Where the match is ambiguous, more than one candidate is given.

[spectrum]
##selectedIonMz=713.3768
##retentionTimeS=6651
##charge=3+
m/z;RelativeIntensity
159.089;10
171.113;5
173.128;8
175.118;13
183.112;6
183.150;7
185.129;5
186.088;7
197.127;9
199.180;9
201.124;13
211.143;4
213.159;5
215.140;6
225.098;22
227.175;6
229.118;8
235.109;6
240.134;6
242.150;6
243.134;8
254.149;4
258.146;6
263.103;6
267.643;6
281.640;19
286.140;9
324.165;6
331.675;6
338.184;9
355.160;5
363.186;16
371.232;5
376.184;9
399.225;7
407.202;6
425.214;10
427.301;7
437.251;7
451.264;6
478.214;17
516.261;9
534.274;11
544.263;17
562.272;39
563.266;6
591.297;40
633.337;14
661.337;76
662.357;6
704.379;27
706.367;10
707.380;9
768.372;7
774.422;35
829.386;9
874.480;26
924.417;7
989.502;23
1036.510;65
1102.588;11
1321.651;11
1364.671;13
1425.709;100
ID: SHVTHVIFDLDGLILDSEK
Match probability: 99%
Modified residues: none; Molecular formula: C96H152N24O31; Explained intensity: 68%; Bonds covered: 14 of 18; Protein: Uncharacterized protein (g.14112, A0A1B6GTZ3); Position in protein: 34-52; Precursor neutral mass: 2137.109 Da; Order not shown by the fragments: S1-H2, F8-D9, S17-K19
Peak assignments: 171.11 -> GL internal | 173.13 -> VT-CO internal | 183.11 -> VT-H2O internal | 199.18 -> LI-CO internal | 201.12 -> VT internal | 213.16 -> VI internal | 225.10 -> b2 | 227.18 -> LI internal | 229.12 -> DL internal | 235.11 -> FD-CO internal | 258.15 -> y2-H2O | 263.10 -> FD internal | 281.64 -> b5^2 | 286.14 -> LDG internal | 324.17 -> b3 | 363.19 -> y3 | 376.18 -> IFD internal | 399.23 -> LDGL internal | 407.20 -> b4-H2O | 425.21 -> b4 | 437.25 -> VTHV internal | 451.26 -> THVI internal | 478.21 -> y4 | 534.27 -> a5 | 544.26 -> b5-H2O | 562.27 -> b5 | 591.30 -> y5 | 661.34 -> b6 | 704.38 -> y6 | 707.38 -> precursor-H2O^3 | 774.42 -> b7 | 874.48 -> y8 | 989.50 -> y9 | 1036.51 -> b9 | 1102.59 -> y10 | 1321.65 -> b12 | 1364.67 -> y12

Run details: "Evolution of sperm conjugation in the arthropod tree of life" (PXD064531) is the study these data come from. Recorded for this sample: organism: Cuerna striata; material: spermatostyles (pooled from several males); extract: SDS-PAGE gel slice, in-gel tryptic digest; fraction: gel slice 3. Digestion: trypsin. Acquisition instrument: Orbitrap Fusion Lumos.